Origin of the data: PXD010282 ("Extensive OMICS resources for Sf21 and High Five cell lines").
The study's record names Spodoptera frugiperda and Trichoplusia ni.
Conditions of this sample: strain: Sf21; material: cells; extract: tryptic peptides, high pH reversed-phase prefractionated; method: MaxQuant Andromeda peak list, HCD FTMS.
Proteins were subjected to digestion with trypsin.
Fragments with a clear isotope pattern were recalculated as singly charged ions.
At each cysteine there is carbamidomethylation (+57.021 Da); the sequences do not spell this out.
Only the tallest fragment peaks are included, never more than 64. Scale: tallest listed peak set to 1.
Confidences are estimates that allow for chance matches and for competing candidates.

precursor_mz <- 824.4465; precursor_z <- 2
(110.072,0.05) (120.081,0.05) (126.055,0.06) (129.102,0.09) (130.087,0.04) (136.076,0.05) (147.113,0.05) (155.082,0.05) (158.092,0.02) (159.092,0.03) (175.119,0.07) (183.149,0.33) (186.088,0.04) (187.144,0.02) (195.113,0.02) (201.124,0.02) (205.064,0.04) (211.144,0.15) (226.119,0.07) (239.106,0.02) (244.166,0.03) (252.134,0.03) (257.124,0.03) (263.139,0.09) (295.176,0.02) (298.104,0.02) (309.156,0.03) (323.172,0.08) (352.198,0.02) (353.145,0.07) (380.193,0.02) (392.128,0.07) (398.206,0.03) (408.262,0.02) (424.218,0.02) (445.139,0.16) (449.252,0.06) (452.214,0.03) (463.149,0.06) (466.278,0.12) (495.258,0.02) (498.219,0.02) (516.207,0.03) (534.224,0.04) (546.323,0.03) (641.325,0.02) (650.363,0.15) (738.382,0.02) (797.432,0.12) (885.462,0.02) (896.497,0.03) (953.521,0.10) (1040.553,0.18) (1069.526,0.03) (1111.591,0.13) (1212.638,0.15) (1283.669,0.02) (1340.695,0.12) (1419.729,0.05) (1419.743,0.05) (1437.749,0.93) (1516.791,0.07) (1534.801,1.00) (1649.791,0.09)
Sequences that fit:
1. LPPGATASGVFPSPPPR	confident
PTMs: none; Chemical formula: C76H118N20O21; Calculated mass: 1646.8780 Da; Error: +0.2 ppm; Matched intensity: 74%; Bond coverage: 13 of 16; Neutral mass: 1646.878 Da; Stretches of unproven order: P12-S13
Annotated peaks: 120.08 [imm. F]; 155.08 [int(PG)]; 158.09 [y1-17]; 175.12 [y1]; 183.15 [a2]; 195.11 [int(PP)]; 211.14 [b2]; 226.12 [int(PGA)]; 252.13 [int(PPG)]; 323.17 [int(PPGA)]; 352.20 [y3-17]; 398.21 [int(PGATA)]; 424.22 [int(PPGAT)]; 449.25 [y4-17]; 466.28 [y4]; 495.26 [int(PPGATA)]; 650.36 [y6]; 797.43 [y7]; 896.50 [y8]; 953.52 [y9]; 1040.55 [y10]; 1111.59 [y11]; 1212.64 [y12]; 1283.67 [y13]; 1340.70 [y14]; 1419.74 [y15-18]; 1437.75 [y15]; 1516.79 [y16-18]; 1534.80 [y16]